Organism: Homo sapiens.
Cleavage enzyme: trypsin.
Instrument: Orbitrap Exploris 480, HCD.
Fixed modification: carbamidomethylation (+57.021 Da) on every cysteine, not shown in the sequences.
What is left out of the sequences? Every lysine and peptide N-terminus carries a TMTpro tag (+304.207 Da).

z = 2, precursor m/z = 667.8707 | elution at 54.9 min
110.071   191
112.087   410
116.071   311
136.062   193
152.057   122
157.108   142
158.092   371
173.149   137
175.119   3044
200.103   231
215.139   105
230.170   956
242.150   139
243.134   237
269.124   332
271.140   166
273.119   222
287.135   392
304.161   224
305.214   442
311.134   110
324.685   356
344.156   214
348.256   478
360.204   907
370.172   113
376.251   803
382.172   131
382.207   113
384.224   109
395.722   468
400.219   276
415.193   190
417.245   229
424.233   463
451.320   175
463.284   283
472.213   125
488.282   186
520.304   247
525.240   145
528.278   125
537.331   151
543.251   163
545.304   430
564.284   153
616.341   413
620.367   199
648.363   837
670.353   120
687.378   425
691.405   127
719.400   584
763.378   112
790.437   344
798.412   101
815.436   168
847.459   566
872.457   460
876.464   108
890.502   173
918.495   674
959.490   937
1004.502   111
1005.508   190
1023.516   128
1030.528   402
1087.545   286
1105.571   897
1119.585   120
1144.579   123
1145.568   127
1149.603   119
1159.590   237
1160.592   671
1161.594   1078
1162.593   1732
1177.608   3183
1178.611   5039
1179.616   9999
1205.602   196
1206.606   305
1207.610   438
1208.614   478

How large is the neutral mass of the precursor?
M = (m/z − 1.00728) × 2 = 1333.727 Da.

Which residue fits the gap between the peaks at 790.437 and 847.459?
Observed 57.022, residue mass 57.021, matched to glycine (G).

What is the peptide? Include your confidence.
{"ASGQAAGALER": 0.99}

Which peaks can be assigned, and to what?
R-NH3 immonium: 112.087
y1-H2O: 157.108
y1-NH3: 158.092
y1: 175.119
AAG internal: 200.103
GAL internal: 242.150
QAA internal: 271.140
SGQ internal: 273.119
y2-NH3: 287.135
y2: 304.161
intact tag: 305.214
SGQA internal: 344.156
a1: 348.256
b1: 376.251
y3-NH3: 400.219
y3: 417.245
b2: 463.284
y4: 488.282
b3: 520.304
y5-NH3: 528.278
y5: 545.304
y6: 616.341
a4: 620.367
b4: 648.363
y7-NH3: 670.353
y7: 687.378
a5: 691.405
b5: 719.400
b6: 790.437
y8-NH3: 798.412
y8: 815.436
b7: 847.459
y9: 872.457
a8: 890.502
b8: 918.495
y10: 959.490

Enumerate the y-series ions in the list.
y1, y2, y3, y4, y5, y6, y7, y8, y9 and y10.

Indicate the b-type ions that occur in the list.
b1, b2, b3, b4, b5, b6, b7 and b8.

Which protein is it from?
Malonyl-CoA decarboxylase, mitochondrial (MLYCD, O95822), residues 28 to 38.